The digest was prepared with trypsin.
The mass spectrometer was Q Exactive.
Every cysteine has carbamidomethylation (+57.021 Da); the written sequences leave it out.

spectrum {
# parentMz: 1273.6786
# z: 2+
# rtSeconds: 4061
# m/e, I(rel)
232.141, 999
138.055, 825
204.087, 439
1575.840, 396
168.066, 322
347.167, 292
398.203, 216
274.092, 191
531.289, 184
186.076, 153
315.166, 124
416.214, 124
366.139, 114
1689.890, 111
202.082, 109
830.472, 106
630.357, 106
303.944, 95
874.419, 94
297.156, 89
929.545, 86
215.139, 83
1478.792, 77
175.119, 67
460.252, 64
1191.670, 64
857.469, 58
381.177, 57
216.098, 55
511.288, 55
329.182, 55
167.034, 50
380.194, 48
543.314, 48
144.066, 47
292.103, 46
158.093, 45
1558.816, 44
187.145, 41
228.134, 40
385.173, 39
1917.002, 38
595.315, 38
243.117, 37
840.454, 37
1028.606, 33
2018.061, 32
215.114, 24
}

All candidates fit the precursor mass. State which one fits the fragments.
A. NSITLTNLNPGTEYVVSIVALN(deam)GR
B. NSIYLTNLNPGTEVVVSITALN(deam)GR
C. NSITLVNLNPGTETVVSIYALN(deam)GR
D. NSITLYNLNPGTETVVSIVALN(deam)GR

A - NSITLTNLNPGTEYVVSIVALN(deam)GR.

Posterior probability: 0.99
Fragment ions: {"158.093": "y1-NH3", "175.119": "y1", "187.145": "int IT-CO", "202.082": "b2", "215.114": "y2-NH3", "215.139": "int IT", "216.098": "int TN", "228.134": "int NL", "232.141": "y2", "297.156": "b3-H2O", "315.166": "b3", "329.182": "int LTN", "347.167": "y3", "385.173": "int PGTE", "398.203": "b4-H2O", "416.214": "b4", "460.252": "y4", "511.288": "b5-H2O", "531.289": "y5", "830.472": "y8", "840.454": "b8-NH3", "857.469": "b8", "929.545": "y9", "1028.606": "y10", "1191.670": "y11", "1478.792": "y14", "1558.816": "y15-NH3", "1575.840": "y15", "1689.890": "y16", "1917.002": "b18", "2018.061": "y19"}